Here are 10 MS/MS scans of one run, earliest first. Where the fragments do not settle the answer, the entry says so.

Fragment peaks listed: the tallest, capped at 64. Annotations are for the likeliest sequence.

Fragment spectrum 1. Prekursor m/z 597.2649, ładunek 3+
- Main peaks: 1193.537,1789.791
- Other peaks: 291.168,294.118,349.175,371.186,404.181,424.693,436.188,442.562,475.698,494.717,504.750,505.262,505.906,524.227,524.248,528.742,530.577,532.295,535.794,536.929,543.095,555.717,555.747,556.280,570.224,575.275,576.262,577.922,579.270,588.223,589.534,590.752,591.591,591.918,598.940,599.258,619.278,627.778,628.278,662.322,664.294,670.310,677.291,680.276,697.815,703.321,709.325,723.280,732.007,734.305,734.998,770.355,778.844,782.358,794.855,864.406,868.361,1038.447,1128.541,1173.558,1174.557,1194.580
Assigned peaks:
677.291,y5
734.305,y6 +G
436.188,y7++ +H
555.747,y10++ +PAA
599.258,y11++ +S
627.778,y12++ +G
424.693,b8++
528.742,b10++ +AH
670.310,y6-CH4SO
590.752,y11-NH3++
1038.447,b10-H2O
371.186,a3
591.591,prec-NH3+++
Sequence: HNFHGSPAAHGSMM(+15.99)HR
Match probability: 45%
Competing matches: HNFHGSPAAHGSM(+15.99)MHR 40%

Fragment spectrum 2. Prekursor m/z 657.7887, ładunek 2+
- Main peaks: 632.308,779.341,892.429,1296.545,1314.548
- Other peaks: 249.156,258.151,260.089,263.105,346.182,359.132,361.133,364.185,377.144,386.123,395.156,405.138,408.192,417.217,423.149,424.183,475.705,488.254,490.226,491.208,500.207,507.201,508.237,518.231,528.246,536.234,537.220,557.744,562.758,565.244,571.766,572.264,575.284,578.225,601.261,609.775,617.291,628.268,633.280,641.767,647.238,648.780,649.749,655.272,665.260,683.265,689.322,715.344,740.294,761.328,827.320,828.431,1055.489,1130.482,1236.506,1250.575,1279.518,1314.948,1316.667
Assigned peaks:
346.182,y3 +NGR
417.217,y4 +A
488.254,y5 +A
575.284,y6 +S
632.308,y7 +G
779.341,y8 +M(+15.99)
892.429,y9 +I
1055.489,y10 +Y
528.246,y10++
571.766,y11++ +S
260.089,b3 +GDS
423.149,b4 +Y
536.234,b5 +I
683.265,b6 +M(+15.99)
740.294,b7 +G
827.320,b8 +S
715.344,y8-CH4SO
761.328,y8-H2O
828.431,y9-CH4SO
562.758,y11-H2O++
405.138,b4-H2O
518.231,b5-H2O
665.260,b6-H2O
395.156,a4
508.237,a5
655.272,a6
648.780,prec-H2O++
364.185,SYI internal
Sequence: GDSYIM(+15.99)GSAANGR
Match probability: 99%
Competing matches: none close

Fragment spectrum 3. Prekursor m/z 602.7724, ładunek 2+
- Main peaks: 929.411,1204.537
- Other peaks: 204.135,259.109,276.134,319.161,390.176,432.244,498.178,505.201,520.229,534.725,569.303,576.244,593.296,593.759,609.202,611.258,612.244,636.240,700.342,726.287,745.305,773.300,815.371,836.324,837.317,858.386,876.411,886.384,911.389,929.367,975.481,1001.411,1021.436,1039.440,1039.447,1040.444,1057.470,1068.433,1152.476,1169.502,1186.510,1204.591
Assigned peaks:
204.135,y2 +GK
319.161,y3 +D
432.244,y4 +I
569.303,y5 +H
700.342,y6 +M
815.371,y7 +D
929.411,y8 +N
1057.470,y9 +Q
276.134,b2 +FQ
390.176,b3 +N
505.201,b4 +D
636.240,b5 +M
773.300,b6 +H
886.384,b7 +I
1001.411,b8 +D
520.229,y9-H2O++
259.109,b2-NH3
745.305,a6
858.386,a7
1204.537,prec
498.178,NDMH internal
Sequence: FQNDMHIDGK
Match probability: 99%
Competing matches: none close

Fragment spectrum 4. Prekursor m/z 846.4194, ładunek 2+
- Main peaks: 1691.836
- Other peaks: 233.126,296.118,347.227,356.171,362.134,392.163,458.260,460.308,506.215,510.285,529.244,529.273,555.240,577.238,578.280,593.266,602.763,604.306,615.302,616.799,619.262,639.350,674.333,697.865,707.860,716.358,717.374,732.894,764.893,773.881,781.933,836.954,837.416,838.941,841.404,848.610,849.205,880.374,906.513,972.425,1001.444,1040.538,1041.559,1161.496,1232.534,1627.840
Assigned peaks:
347.227,y3 +VTK
460.308,y4 +L
716.358,y13++
764.893,y14++ +P
1161.496,b10
1232.534,b11 +A
707.860,y13-NH3++
732.894,y14-CH4SO++
233.126,a2
837.416,prec-H2O++
1691.836,prec
Sequence: YPPM(+15.99)FHSADVALVTK
Match probability: 90%
Competing matches: none close

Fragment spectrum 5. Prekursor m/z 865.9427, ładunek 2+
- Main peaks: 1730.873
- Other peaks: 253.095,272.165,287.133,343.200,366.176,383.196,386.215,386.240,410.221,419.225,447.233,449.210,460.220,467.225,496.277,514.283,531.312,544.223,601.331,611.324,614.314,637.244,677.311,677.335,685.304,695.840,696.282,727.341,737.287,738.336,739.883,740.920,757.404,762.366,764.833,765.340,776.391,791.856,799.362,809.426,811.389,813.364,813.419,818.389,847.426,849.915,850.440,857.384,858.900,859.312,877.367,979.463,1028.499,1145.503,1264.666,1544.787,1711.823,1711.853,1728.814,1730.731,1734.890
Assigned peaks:
611.324,y5
1264.666,y11
253.095,b2 +DH
366.176,b3 +L
467.225,b4 +T
449.210,b4-H2O
1730.873,prec
Sequence: DHLTPIDQSIADHLR
Match probability: 90%
Competing matches: none close

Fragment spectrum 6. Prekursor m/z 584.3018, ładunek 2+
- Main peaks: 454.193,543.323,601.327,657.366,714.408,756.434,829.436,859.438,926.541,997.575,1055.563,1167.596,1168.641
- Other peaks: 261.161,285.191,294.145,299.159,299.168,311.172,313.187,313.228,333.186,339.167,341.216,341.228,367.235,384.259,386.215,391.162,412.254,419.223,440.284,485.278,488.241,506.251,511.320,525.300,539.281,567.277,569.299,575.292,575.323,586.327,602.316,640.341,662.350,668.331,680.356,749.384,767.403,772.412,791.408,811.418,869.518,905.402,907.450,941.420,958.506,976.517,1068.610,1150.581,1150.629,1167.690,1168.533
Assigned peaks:
488.241,y4
601.327,y5 +L
714.408,y6 +L
454.193,b3 +HC(+57.02)R
567.277,b4 +L
680.356,b5 +L
662.350,b5-H2O
539.281,a4
575.292,prec-H2O++
1167.596,prec
Sequence: HC(+57.02)RLLPESR
Match probability: 90%
Competing matches: none close
Likely interfering peptide: VAAGLVNPLTGR/2 at m/z 584.34, with b4 299.168, y3 333.186, b5 412.254, b6 511.320, y5 543.323, y6 657.366, y7 756.434, y8 869.518, y10 997.575, y11 1068.610

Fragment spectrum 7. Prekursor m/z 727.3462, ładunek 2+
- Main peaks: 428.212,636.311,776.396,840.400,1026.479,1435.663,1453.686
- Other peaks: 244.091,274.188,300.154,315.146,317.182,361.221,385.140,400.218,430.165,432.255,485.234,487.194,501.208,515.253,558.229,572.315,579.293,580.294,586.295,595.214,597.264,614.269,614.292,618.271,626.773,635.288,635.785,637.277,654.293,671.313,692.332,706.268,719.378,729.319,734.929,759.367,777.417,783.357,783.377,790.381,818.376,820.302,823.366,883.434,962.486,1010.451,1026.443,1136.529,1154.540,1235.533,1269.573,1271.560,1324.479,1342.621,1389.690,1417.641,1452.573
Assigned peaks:
274.188,y2 +VR
361.221,y3 +S
432.255,y4 +A
579.293,y5 +M(+15.99)
636.311,y6 +G
783.377,y7 +F
840.400,y8 +G
1026.479,y9 +W
1154.540,y10 +Q
1269.573,y11 +D
635.288,y11++
300.154,b3 +AID
428.212,b4 +Q
614.292,b5 +W
671.313,b6 +G
818.376,b7 +F
572.315,y6-CH4SO
719.378,y7-CH4SO
823.366,y8-NH3
962.486,y9-CH4SO
1136.529,y10-H2O
626.773,y11-NH3++
597.264,b5-NH3
654.293,b6-NH3
400.218,a4
586.295,a5
790.381,a7
1453.686,prec
244.091,DQ internal
315.146,QW internal
487.194,DQWG internal
635.785,y11++ isotope
Sequence: AIDQWGFGM(+15.99)ASVR
Match probability: 99%
Competing matches: none close

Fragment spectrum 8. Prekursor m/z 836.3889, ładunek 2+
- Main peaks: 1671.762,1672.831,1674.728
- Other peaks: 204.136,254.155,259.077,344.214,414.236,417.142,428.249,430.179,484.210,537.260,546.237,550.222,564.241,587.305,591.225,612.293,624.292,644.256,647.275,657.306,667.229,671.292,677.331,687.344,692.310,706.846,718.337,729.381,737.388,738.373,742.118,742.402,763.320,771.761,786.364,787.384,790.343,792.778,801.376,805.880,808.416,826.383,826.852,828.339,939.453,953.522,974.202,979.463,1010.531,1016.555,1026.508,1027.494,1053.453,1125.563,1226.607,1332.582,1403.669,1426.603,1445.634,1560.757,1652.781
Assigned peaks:
204.136,y2 +GK
624.292,y6
737.388,y7 +L
808.416,y8 +A
939.453,y9 +M
1026.508,y10 +S
1125.563,y11 +V
1226.607,y12 +T
1671.762,prec
Sequence: LDGC(+57.02)TVSMALYDAAGK
Match probability: 90%
Competing matches: none close

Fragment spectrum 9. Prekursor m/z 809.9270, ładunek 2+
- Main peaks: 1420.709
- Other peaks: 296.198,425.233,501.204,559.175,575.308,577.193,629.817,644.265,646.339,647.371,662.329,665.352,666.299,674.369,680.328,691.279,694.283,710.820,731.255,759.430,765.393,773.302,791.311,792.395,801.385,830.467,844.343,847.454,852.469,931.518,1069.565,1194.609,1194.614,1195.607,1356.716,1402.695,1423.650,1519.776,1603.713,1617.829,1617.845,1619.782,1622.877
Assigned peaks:
1194.614,y12
662.329,y13++ +E
1420.709,y14 +P
1519.776,y15 +V
296.198,b3 +VVP
425.233,b4 +E
1356.716,y14-CH4SO
1402.695,y14-H2O
Sequence: VVPEPSGAM(+15.99)SLAGFLK
Match probability: 90%
Competing matches: none close
Likely interfering peptide: GESNGMLTAIAGETLR/2 at m/z 810.40, with y5 575.308, y7 759.430, y8 830.467, y9 931.518

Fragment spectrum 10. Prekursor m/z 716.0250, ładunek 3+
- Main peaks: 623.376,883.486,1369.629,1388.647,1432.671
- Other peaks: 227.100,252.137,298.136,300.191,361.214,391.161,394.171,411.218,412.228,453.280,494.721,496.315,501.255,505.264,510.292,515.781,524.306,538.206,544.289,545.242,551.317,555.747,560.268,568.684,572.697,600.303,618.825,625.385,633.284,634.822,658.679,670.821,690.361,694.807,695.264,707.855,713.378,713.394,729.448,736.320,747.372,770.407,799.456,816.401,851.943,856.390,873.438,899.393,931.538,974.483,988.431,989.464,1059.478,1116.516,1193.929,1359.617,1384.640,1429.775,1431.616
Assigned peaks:
600.303,y5
713.394,y6 +I
873.438,y7 +C(+57.02)
494.721,y8++ +D
1059.478,y9 +A
1116.516,y10 +G
411.218,b4
524.306,b5 +L
623.376,b6 +V
883.486,b8 +PY
851.943,b15++
856.390,y7-NH3
298.136,PEA internal
391.161,FGAD internal
510.292,PEALV internal
Sequence: IPEALVPYFGADC(+57.02)IRPEQA
Match probability: 99%
Competing matches: none close

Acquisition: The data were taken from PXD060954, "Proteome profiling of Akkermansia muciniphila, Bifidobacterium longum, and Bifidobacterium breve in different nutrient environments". The sample derives from Akkermansia muciniphila ATCC BAA-835. Experimental condition: strain: ATCC BAA-835; treatment: monoculture; medium: BHI base medium; material: cell pellet; time: 24 h. The sample was digested using trypsin. MS instrument: timsTOF Pro.